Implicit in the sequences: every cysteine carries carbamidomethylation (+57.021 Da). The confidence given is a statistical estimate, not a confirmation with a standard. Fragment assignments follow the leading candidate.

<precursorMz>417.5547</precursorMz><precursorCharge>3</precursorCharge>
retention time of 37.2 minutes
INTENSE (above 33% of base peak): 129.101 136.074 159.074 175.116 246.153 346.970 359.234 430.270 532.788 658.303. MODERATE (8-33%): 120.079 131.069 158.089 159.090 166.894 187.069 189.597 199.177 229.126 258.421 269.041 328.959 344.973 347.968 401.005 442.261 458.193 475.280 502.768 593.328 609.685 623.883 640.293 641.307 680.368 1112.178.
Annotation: 175.12 -> y1+ | 246.15 -> y2+ | 359.23 -> y3+ | 430.27 -> y4+ | 593.33 -> y5+ | 680.37 -> y6+ | 475.28 -> y8++ | 532.79 -> y9++ | 187.07 -> b2+ | 458.19 -> b4+ | 658.30 -> b6+ | 158.09 -> y1-NH3+ | 229.13 -> y2-NH3+ | 640.29 -> b6-H2O+ | 159.07 -> a2+ | 136.07 -> imm(Y)
First choice: DADRLSYALAR
Certainty: 0.99
Mods: none; Elemental formula: C53H87N17O18; Theoretical neutral mass: 1249.6415 Da; Cleavages seen: 9 of 10; Order taken from the database: D1-A2

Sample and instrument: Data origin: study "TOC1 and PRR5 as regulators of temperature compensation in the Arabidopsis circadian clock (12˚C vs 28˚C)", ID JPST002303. Sample from Arabidopsis thaliana. Proteolysis was carried out with trypsin. Mass spectrometer: Orbitrap Exploris 480. Fragmentation method: HCD.